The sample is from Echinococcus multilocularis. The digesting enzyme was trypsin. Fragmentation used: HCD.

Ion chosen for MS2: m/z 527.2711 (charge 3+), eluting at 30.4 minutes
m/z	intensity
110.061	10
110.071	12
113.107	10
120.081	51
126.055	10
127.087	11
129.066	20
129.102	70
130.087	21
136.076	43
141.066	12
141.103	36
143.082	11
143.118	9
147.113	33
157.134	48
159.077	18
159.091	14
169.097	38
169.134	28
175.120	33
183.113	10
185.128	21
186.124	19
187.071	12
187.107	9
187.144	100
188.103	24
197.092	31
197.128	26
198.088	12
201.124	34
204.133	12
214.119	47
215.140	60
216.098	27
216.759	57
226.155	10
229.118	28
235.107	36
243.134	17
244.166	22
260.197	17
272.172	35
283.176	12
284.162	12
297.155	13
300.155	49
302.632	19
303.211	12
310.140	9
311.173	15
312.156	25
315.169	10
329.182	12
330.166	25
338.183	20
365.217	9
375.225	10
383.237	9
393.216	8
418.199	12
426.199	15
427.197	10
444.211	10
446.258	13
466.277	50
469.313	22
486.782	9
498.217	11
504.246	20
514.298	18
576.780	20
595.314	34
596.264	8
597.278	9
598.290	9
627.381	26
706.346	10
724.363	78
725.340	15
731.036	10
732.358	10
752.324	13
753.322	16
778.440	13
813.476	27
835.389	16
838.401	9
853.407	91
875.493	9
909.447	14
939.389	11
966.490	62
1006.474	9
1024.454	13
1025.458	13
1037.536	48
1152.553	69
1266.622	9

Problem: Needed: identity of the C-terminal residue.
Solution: It is lysine (K).

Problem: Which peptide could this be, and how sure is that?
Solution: {"VNTLDALEEEYRK": "very high, 99%"}

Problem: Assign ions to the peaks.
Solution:
y(1) +K 147.11
y(2) +R 303.21
y(3) +Y 466.28
y(4) +E 595.31
y(5) +E 724.36
y(6) +E 853.41
y(7) +L 966.49
y(8) +A 1037.54
y(9) +D 1152.55
y(9)++ 576.78
b(2) +VN 214.12
b(3) +T 315.17
y(1)-H2O 129.10
y(1)-NH3 130.09
y(5)-H2O 706.35
y(6)-H2O 835.39
y(6)-H2O++ 418.20
y(12)-NH3++ 732.36
b(2)-NH3 197.09
b(3)-H2O 297.16
a(2) 186.12
internal LDA 300.16
internal NTL-H2O 311.17
internal TLD-H2O 312.16
internal NTL 329.18
internal TLD 330.17
internal NTLD 444.21
Imm-Y 136.08

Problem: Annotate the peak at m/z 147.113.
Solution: The ion y(1) accounts for m/z 147.113: the last residue (K), charge 1+.

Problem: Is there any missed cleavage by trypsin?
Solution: 1 found, after R12.

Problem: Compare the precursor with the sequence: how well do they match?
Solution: Error +1.6 ppm vs. calculated m/z 527.2703.

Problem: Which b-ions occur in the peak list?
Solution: b2 and b3.